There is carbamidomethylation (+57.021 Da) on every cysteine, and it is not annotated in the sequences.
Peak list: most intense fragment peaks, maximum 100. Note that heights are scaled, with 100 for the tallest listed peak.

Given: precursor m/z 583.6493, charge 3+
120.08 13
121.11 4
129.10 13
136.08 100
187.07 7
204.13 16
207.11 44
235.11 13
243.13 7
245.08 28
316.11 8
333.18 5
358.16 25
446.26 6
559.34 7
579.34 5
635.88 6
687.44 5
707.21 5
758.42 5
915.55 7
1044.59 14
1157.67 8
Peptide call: YADELLEDLKLLEGK - 99%
Modifications: none
Monoisotopic mass: 1747.9244 Da
Labelled peaks: 129.10 (y1-H2O), 136.08 (Imm-Y), 187.07 (internal AD), 204.13 (y2), 207.11 (a2), 235.11 (b2), 243.13 (internal EL), 245.08 (internal DE), 316.11 (internal ADE), 333.18 (y3), 358.16 (internal DEL), 446.26 (y4), 559.34 (y5), 579.34 (y10(2+)), 635.88 (y11(2+)), 687.44 (y6), 915.55 (y8), 1044.59 (y9), 1157.67 (y10)

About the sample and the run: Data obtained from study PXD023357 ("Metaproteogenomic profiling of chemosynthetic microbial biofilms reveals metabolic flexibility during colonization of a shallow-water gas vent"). Digest: trypsin.